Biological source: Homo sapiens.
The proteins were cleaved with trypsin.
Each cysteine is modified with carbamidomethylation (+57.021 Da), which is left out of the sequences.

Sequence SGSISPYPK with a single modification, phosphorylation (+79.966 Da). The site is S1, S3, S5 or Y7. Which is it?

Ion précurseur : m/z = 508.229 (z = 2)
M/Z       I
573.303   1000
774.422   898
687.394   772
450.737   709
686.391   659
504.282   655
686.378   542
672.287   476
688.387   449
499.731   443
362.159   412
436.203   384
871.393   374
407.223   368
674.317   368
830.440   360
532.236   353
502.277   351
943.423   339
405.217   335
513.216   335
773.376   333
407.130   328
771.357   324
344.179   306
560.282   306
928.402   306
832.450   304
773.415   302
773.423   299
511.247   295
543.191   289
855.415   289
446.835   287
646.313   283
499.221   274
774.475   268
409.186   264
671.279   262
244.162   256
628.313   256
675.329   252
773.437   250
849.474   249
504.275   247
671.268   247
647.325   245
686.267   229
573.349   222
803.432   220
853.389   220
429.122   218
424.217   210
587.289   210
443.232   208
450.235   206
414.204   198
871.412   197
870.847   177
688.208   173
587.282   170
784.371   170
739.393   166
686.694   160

Fits S5, not S3: y5 at 671.279 and y6 at 784.371. The modification must be on S5, not on Y7, to fit y3 at 407.223 and y4 at 504.282. The ions y7 2+ at 436.203, y7 at 871.393 and y8 at 928.402 fit S5 and not S1. Localized to S5: SGSIS[Phospho]PYPK.

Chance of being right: 0.99
Explained peaks: 244.162: y2 +PK; 407.223: y3 +Y; 504.282: y4 +P; 671.279: y5 +S[Phospho]; 784.371: y6 +I; 871.393: y7 +S; 436.203: y7 2+; 928.402: y8 +G; 573.303: y5-H3PO4; 686.391: y6-H3PO4; 773.423: y7-H3PO4; 853.389: y7-H2O; 830.440: y8-H3PO4; 414.204: b5-H3PO4; 511.247: b6-H3PO4; 674.317: b7-H3PO4; 771.357: b8-H3PO4; 499.221: p-H2O 2+